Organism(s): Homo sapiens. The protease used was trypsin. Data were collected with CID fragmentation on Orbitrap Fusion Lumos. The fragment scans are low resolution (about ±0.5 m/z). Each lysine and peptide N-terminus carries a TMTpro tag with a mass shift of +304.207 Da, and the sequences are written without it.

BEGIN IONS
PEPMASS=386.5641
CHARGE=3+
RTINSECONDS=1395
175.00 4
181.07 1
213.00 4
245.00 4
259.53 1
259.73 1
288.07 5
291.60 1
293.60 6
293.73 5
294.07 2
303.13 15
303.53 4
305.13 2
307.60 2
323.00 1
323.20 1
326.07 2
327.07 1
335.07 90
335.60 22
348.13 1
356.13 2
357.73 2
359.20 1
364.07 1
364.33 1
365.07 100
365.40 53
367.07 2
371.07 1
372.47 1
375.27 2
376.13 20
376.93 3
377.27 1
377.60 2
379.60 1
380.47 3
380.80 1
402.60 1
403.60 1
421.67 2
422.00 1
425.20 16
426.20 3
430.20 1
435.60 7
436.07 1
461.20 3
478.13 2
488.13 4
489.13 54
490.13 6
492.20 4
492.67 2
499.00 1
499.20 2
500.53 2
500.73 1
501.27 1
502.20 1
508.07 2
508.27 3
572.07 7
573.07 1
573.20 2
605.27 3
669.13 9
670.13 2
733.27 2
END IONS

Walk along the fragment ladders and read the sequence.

The 3+ precursor at m/z 386.5641 corresponds to a neutral mass of 1156.670 Da.

y ions in order from the C-terminus, measured from water plus a proton (19.018):
y1 175.00: +155.98 = R
y2 288.07: +113.07 = L/I
y3 425.20: +137.13 = H
y4 572.07: +146.87 = possibly F, or M(+15.99)
y5 669.13: +97.06 = P
What is left from the last y ion to MH+: 488.55 = possibly A + L/I, or P + S, after taking off the terminal +304.21

b ladder from the N-terminus, baseline proton = 1.007:
b1 376.13: +375.12 = A with the terminal +304.21
b2 489.13: +113.00 = L/I
b4 733.27: +244.14 = possibly D + E, or F + P, or L/I + M, or M(+15.99) + P
MH+ less water exceeds the last b ion by 406.40, corresponding to an unread stretch

Partial sequence: ALP<146.87>HLR. L stands for leucine or isoleucine, which have the same mass.

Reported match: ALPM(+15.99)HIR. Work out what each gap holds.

146.87 = M(+15.99) (calculated 147.035)
Peptide mass: 1156.671 Da (calculated).

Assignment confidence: 0.99
Ion assignments:
175.00,y1
288.07,y2
335.07,y5²⁺
376.13,b1
425.20,y3
426.20,y3 13C
435.60,b5²⁺
461.20,a2
489.13,b2
490.13,b2 13C
492.20,b6²⁺
572.07,y4
573.07,y4 13C
669.13,y5
670.13,y5 13C
733.27,b4